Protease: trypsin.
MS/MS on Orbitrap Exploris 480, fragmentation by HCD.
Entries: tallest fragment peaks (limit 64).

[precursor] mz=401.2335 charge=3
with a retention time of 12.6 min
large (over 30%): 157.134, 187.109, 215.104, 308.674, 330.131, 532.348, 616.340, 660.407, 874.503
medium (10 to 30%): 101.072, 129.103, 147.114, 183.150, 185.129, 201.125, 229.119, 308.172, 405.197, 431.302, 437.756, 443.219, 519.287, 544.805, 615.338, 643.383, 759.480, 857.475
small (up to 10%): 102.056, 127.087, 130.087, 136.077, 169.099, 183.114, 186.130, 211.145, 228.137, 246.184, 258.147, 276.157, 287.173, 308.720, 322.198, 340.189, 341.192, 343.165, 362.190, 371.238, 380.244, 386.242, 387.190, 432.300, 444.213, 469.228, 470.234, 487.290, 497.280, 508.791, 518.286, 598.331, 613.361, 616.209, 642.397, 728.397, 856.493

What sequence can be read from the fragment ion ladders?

The 3+ precursor at m/z 401.2335 corresponds to a neutral mass of 1200.679 Da.

y-ion ladder, read starting at the C-terminus, from H2O plus a proton (19.018):
y1 147.114: +128.096 = K
y2 246.184: +99.070 = V
y4 431.302: +185.118 = maybe G + K; order not shown
y5 532.348: +101.046 = T
y6 660.407: +128.059 = Q
y7 759.480: +99.073 = V
y8 874.503: +115.023 = D
Gap from the last y ion to MH+: 327.18 = an unread stretch

b series | from N-terminus | start H+ (1.007):
b2 229.119: +228.112 = maybe D + L/I, or E + V, or M + P; order not shown
b4 443.219: +214.100 = maybe D + V; order not shown

The complement of y 874.503 lies 99.07 from b 229.119: V

Partial sequence: <228.112>VDVQT<185.118>VK.

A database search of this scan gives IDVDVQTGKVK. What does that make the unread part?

The gap of 228.112 is ID, calculated 228.111.
The gap of 185.118 is GK, calculated 185.116.
Its calculated mass is 1200.671 Da, and the precursor gives 1200.679.

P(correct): 99%
Peak labels: 147.114 (y1+ +K); 246.184 (y2+ +V); 431.302 (y4+ +GK); 532.348 (y5+ +T); 660.407 (y6+ +Q); 759.480 (y7+ +V); 380.244 (y7++); 874.503 (y8+ +D); 437.756 (y8++); 487.290 (y9++ +V); 544.805 (y10++ +D); 229.119 (b2+ +ID); 443.219 (b4+ +VD); 129.103 (y1-H2O+); 130.087 (y1-NH3+); 642.397 (y6-H2O+); 643.383 (y6-NH3+); 322.198 (y6-NH3++); 371.238 (y7-H2O++); 856.493 (y8-H2O+); 857.475 (y8-NH3+); 519.287 (b10-H2O++); 201.125 (a2+); 287.173 (internal TGK); 330.131 (internal DVD); 343.165 (internal DVQ); 386.242 (internal TGKV); 444.213 (internal DVQT); 101.072 (imm Q)